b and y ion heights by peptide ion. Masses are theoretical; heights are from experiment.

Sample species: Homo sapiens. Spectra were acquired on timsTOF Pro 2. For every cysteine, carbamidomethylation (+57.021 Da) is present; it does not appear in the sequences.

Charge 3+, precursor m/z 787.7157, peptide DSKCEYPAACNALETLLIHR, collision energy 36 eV
312.178 35 y2
331.161 65 b3
376.742 9 y6^2
392.153 52 b6^2
425.262 41 y3
440.679 24 b7^2
441.264 52 y7^2
476.197 61 b8^2
491.192 12 b4
497.806 11 y8^2
511.716 37 b9^2
533.324 47 y9^2
538.346 100 y4
590.346 9 y10^2
591.731 35 b10^2
620.234 10 b5
648.753 12 b11^2
651.430 21 y5
670.361 22 y11^2
684.271 46 b12^2
705.880 38 y12^2
740.813 29 b13^2
741.398 51 y13^2
752.478 47 y6
783.298 64 b6
789.925 79 y14^2
855.859 20 b15^2
871.456 20 y15^2
881.520 65 y7
912.401 21 b16^2
935.978 9 y16^2
951.388 49 b8
994.604 21 y8
1015.993 36 y17^2
1022.425 12 b9
1065.641 43 y9
1080.040 50 y18^2
1094.014 11 b19^2
1179.684 64 y10
1182.455 49 b10
1296.498 9 b11
1339.715 21 y11
1367.536 12 b12
1481.789 22 y13
1578.842 50 y14

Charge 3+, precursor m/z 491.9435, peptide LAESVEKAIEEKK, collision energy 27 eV
423.258 73 y7^2
487.779 59 y8^2
533.293 67 y4
537.314 33 y9^2
580.830 91 y10^2
645.351 96 y11^2
646.377 79 y5
664.359 56 b12^2
680.870 100 y12^2
717.414 86 y6
757.409 33 b7
828.446 77 b8
845.509 17 y7
941.530 36 b9
974.552 71 y8
1160.652 16 y10

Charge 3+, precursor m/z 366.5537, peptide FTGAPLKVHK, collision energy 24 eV
284.172 62 y2
361.240 28 y6^2
383.240 56 y3
425.269 100 y8^2
511.335 57 y4
624.419 53 y5
721.472 60 y6
849.531 48 y8

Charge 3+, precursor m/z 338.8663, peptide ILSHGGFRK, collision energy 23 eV
303.214 11 y2
351.196 43 y6^2
394.712 12 y7^2
451.254 6 y8^2
507.304 37 y4
564.325 100 y5
565.309 12 b6
701.384 10 y6
788.416 24 y7

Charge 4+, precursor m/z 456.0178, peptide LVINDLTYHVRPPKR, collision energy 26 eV
376.748 30 y6^2
445.278 100 y7^2
497.319 37 y4
526.809 15 y8^2
577.333 69 y9^2
633.875 77 y10^2
653.421 32 y5
662.872 30 b11^2
691.389 30 y11^2
748.410 99 y12^2

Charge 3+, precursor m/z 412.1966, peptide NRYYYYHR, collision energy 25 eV
271.151 100 b2
434.215 81 b3
475.241 16 y3
597.278 57 b4
638.305 17 y4
801.368 30 y5

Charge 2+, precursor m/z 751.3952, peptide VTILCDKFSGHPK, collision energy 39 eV
201.123 100 b2
244.166 85 y2
314.207 33 b3
381.224 15 y3
427.292 56 b4
525.278 74 y5
587.322 18 b5
672.346 49 y6
702.349 82 b6
800.441 36 y7
915.468 17 y8
977.512 62 b8
1075.499 60 y9
1121.566 40 b10
1188.583 90 y10
1258.625 31 b11

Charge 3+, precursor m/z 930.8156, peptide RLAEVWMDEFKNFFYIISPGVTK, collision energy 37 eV
341.230 58 b3
470.272 90 b4
569.341 100 b5
701.419 46 y7
977.567 71 y9
1045.514 46 b16^2
1124.635 65 y10
1130.530 21 b9
1145.572 48 b18^2
1271.703 46 y11
1272.143 50 b21^2